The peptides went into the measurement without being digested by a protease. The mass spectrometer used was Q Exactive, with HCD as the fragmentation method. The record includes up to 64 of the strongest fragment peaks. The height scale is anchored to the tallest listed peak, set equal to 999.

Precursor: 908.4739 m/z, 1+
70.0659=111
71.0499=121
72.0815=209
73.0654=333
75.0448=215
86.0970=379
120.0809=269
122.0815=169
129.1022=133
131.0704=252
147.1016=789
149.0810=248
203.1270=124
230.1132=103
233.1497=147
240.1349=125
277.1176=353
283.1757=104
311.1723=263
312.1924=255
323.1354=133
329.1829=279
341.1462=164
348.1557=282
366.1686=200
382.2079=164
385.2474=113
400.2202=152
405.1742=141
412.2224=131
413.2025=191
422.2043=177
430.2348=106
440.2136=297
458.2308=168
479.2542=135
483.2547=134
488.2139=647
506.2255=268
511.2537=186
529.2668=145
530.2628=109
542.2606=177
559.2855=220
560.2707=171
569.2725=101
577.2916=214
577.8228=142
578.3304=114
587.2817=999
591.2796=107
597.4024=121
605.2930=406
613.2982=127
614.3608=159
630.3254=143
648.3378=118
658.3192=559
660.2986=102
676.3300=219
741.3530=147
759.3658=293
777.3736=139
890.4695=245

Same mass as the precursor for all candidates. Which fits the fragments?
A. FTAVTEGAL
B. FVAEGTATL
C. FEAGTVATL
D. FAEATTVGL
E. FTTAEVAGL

Option C, FEAGTVATL.

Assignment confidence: very strong, 99%
Interpreted peaks:
* 72.0815 = immonium V
* 86.0970 = immonium L/I
* 120.0809 = immonium F
* 230.1132 = internal AGT
* 233.1497 = y_2
* 277.1176 = b_2
* 329.1829 = internal AGTV
* 348.1557 = b_3
* 385.2474 = y_4-H2O
* 405.1742 = b_4
* 488.2139 = b_5-H2O
* 506.2255 = b_5
* 587.2817 = b_6-H2O
* 605.2930 = b_6
* 648.3378 = a_7
* 658.3192 = b_7-H2O
* 676.3300 = b_7
* 759.3658 = b_8-H2O
* 777.3736 = b_8
* 890.4695 = parent-H2O